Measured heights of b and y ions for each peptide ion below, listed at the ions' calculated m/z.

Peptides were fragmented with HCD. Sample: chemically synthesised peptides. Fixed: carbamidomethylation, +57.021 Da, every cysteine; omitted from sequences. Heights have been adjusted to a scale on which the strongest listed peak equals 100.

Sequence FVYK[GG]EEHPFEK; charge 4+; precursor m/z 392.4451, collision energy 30
147.113 29 y1
247.144 23 b2
260.642 50 y4 2+
276.155 20 y2
329.171 6 y5 2+
393.693 6 y6 2+
423.224 26 y3
440.879 11 y9 3+
458.214 12 y7 2+
520.277 100 y4
524.248 5 b7 2+
579.283 15 y8 2+
657.336 11 y5
660.815 8 y9 2+
786.378 13 y6
915.421 28 y7

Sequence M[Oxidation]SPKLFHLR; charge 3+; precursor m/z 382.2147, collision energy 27
175.119 28 y1
213.135 44 y3 2+
235.075 18 b2
286.669 16 y4 2+
288.203 70 y2
343.211 24 y5 2+
407.258 36 y6 2+
425.262 88 y3
455.785 100 y7 2+
499.301 36 y8 2+
572.330 80 y4
685.414 94 y5
720.375 2 b6
813.509 20 y6

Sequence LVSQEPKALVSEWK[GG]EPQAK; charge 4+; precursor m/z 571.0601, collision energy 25
147.113 4 y1
213.160 22 b2
218.150 4 y2
300.192 1 b3
407.725 6 y6 2+
427.243 1 b8 2+
443.261 20 y4
500.764 13 y7 2+
543.298 1 y13 3+
557.293 3 b5
565.285 3 y8 2+
570.646 2 b14 3+
572.304 20 y5
575.649 2 y14 3+
608.801 7 y9 2+
641.356 2 b12 2+
658.336 2 y10 2+
661.350 3 y16 3+
690.360 100 y17 3+
723.383 35 y18 3+
750.396 4 y12 2+
814.442 19 y6
853.478 7 b8
862.970 8 y14 2+
927.491 4 y15 2+
1000.521 7 y7
1216.596 2 y9

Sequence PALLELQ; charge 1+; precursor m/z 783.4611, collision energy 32
147.076 15 y1
169.097 44 b2
260.160 17 y2
282.181 100 b3
389.203 3 y3
395.265 32 b4
502.287 5 y4
524.308 68 b5
637.392 20 b6

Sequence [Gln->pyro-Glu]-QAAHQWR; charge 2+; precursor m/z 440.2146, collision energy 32
175.119 24 y1
183.076 4 b2
313.662 86 y4 2+
349.180 20 y5 2+
361.198 52 y2
384.699 4 y6 2+
391.172 34 b4
489.257 100 y3
519.231 22 b5
626.316 25 y4
697.353 8 y5
705.310 3 b6

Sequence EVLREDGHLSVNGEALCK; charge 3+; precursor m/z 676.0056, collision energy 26
147.113 8 y1
307.143 20 y2
420.228 3 y3
445.724 7 y8 2+
468.730 100 b8 2+
491.265 12 y4
525.272 61 b9 2+
545.782 10 y10 2+
568.788 56 b10 2+
618.323 12 b11 2+
620.307 7 y5
642.822 34 y12 2+
675.344 66 b12 2+
677.329 19 y6
703.855 7 b13 2+
742.373 27 b6
768.376 24 b14 2+
791.372 51 y7
799.394 12 b7
803.895 29 b15 2+
860.437 24 b16 2+
890.440 25 y8
899.449 3 y16 2+
936.453 25 b8
940.452 8 b17 2+
977.472 78 y9
1090.556 20 y10

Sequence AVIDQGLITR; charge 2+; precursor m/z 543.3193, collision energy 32
171.113 35 b2
175.119 5 y1
276.167 10 y2
284.197 6 b3
344.211 2 y6 2+
389.251 12 y3
399.224 3 b4
458.267 3 y8 2+
502.335 7 y4
527.282 3 b5
559.356 42 y5
687.415 53 y6
802.442 100 y7
915.526 76 y8

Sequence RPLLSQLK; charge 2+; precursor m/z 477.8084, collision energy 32
147.113 46 y1
254.161 3 b2
260.197 26 y2
284.184 3 b5 2+
348.214 4 b6 2+
367.245 11 b3
399.758 3 y7 2+
404.756 1 b7 2+
475.287 7 y4
480.329 23 b4
567.361 23 b5
588.372 4 y5
695.420 100 b6
701.456 3 y6
798.508 15 y7
808.504 38 b7

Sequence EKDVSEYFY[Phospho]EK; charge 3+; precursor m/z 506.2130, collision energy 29
147.113 13 y1
258.145 12 b2
276.155 14 y2
333.630 18 y4 2+
373.172 3 b3
415.162 19 y5 2+
472.240 2 b4
519.185 72 y3
559.272 2 b5
666.253 100 y4
688.315 19 b6
829.317 43 y5
851.378 5 b7
958.359 5 y6

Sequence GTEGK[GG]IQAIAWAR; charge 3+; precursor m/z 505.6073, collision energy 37
159.076 11 b2
175.119 22 y1
246.156 12 y2
288.119 1 b3
345.140 1 b4
350.685 1 b6 2+
432.235 37 y3
503.272 100 y4
542.293 4 b10 2+
587.278 9 b5
614.352 4 y10 2+
616.357 39 y5
687.394 51 y6
700.362 6 b6
815.452 27 y7
828.421 2 b7
899.458 5 b8
928.536 13 y8

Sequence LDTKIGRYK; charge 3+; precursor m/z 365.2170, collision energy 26
147.113 2 y1
229.118 11 b2
310.176 2 y2
318.695 5 y5 2+
382.742 26 y6 2+
433.266 62 y7 2+
458.261 5 b4
490.780 100 y8 2+
523.299 30 y4
636.383 40 y5
764.478 5 y6

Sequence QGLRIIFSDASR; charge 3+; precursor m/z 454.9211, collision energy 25
175.119 4 y1
262.151 9 y2
268.127 11 y5 2+
284.682 3 b5 2+
333.188 47 y3
341.224 10 b6 2+
341.661 13 y6 2+
414.758 4 b7 2+
448.215 57 y4
532.796 3 y9 2+
535.247 100 y5
568.357 12 b5
589.338 16 y10 2+
617.849 38 y11 2+
681.441 20 b6
682.315 78 y6
795.400 4 y7
828.509 4 b7